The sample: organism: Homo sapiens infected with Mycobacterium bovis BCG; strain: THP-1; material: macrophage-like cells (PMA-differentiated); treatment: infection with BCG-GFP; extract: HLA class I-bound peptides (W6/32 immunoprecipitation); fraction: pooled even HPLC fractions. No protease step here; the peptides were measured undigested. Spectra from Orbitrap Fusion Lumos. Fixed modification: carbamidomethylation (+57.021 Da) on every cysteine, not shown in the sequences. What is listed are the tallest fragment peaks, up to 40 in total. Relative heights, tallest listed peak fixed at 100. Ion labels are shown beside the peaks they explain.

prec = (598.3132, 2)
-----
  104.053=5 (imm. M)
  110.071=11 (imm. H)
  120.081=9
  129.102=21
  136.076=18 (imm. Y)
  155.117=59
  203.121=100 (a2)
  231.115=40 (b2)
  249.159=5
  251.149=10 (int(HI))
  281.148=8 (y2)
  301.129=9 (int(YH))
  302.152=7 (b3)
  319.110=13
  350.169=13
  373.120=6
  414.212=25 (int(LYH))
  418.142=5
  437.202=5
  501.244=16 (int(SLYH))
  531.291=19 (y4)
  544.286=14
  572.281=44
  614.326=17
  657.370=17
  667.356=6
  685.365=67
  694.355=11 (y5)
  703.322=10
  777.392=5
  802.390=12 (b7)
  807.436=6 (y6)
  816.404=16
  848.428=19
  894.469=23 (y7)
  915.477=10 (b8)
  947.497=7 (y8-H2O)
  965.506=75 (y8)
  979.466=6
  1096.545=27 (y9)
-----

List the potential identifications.
VMASLYHIYV, probability 99%

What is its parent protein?
Heme oxygenase 1 (HMOX1, P09601, Homo sapiens), residues 50 to 59.